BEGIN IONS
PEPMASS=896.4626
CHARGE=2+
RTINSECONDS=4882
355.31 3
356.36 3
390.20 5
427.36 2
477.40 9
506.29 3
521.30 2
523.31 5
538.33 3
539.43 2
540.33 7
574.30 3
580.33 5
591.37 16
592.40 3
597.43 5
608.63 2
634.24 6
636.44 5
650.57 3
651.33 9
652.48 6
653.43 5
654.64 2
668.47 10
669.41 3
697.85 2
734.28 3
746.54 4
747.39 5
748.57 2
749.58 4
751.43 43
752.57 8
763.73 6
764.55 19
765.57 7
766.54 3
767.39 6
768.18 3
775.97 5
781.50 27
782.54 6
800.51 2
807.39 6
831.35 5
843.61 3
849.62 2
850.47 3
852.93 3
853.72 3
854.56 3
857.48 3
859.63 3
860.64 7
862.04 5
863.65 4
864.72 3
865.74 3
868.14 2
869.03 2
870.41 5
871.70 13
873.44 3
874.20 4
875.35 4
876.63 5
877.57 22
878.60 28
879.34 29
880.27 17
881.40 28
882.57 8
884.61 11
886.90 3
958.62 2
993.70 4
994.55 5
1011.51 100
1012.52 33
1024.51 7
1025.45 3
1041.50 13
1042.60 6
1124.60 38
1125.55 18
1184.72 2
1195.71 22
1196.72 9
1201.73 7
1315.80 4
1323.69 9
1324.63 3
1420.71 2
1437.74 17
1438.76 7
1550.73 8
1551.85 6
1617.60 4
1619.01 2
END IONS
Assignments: 355.31 = b3; 390.20 = y3; 477.40 = y4; 506.29 = y8^2+; 574.30 = y5-NH3; 580.33 = b5-NH3; 591.37 = y5; 592.40 = y5 isotope; 597.43 = b5; 651.33 = b6-NH3; 668.47 = b6; 669.41 = b6 isotope; 751.43 = y6; 752.57 = y6 isotope; 764.55 = b7-NH3; 765.57 = b7-NH3 isotope; 775.97 = y13^2+; 781.50 = b7; 782.54 = b7 isotope; 876.63 = b8-H2O; 877.57 = b8-NH3; 881.40 = y7-NH3; 882.57 = y7-NH3 isotope; 994.55 = y8-NH3; 1011.51 = y8; 1012.52 = y8 isotope; 1124.60 = y9; 1125.55 = y9 isotope; 1184.72 = b10-NH3; 1195.71 = y10; 1196.72 = y10 isotope; 1201.73 = b10; 1315.80 = b11; 1323.69 = y11; 1324.63 = y11 isotope; 1420.71 = y12-NH3; 1437.74 = y12; 1438.76 = y12 isotope; 1550.73 = y13; 1551.85 = y13 isotope
Hits: {"LQINQAIIFC[Carbamidomethyl]NSTNR": 0.99}
Modified residues: carbamidomethylation on C10
Backbone bonds with an ion: 10 of 14
From protein: ATP-dependent RNA helicase DHH1 (DHH1, P39517)
Protein positions: 281-295
Taxon: Saccharomyces cerevisiae
Precursor neutral mass: 1790.911 Da
Order taken from the database: L1-Q2, I8-F9, T13-R15

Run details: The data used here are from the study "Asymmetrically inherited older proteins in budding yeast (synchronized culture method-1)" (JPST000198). The analysed material came from Saccharomyces cerevisiae. The study looks for older proteins that are asymmetrically kept by budding yeast mother cells during division. Cells were synchronized in G1 with alpha-factor mating pheromone, then grown through one cycle while newly made proteins were labelled with a stable isotope amino acid. Mother and daughter cells were then separated and analysed in three datasets, each split into fractions. Sample details: material: mother cells; treatment: alpha-factor synchronization; time: one cell cycle after G1 release; fraction: fraction 24. Protein digestion was performed with trypsin. The mass spectrometer used for acquisition was LTQ Orbitrap. Low-resolution MS/MS; allow 0.5 m/z on fragment masses.